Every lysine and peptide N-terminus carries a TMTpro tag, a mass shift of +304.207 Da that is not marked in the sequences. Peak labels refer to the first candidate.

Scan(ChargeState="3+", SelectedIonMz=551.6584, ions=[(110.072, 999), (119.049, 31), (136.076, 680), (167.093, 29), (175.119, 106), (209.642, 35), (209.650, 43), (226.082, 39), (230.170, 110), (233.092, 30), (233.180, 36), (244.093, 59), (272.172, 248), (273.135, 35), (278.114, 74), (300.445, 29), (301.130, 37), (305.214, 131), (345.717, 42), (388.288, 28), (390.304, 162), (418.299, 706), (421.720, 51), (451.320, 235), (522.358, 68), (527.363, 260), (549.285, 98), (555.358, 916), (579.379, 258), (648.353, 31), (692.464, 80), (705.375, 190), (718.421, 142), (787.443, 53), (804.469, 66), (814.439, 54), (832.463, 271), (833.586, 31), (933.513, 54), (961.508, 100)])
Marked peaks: 110.072 is immonium H | 555.358 is b2 | 418.299 is b1 | 136.076 is immonium Y | 832.463 is b4 | 527.363 is a2 | 579.379 is y3 | 451.320 is y1 | 390.304 is a1 | 718.421 is b3 | 305.214 is intact tag | 961.508 is b5 | 692.464 is y4 | 278.114 is internal YN | 522.358 is y2 | 804.469 is a4 | 244.093 is internal NE | 933.513 is a5 | 226.082 is internal NE-H2O | 301.130 is internal HY | 273.135 is internal HY-CO
Interpretation: LHYNELGAK (confidence 99%)
Modified residues: only the fixed ones; Intensity explained: 81%; Bonds covered: 8 of 8; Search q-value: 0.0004; From protein: Dystrophin (DMD, P11532); Residues: 1550-1558; Taxon: Homo sapiens; Precursor neutral mass: 1651.953 Da

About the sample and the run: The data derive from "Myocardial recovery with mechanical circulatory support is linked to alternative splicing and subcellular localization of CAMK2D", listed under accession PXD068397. Source species: Homo sapiens. Enzyme used for proteolysis: trypsin. Measured on Q Exactive HF-X. Fragment peaks have been charge-reduced to 1+ wherever their charge could be determined.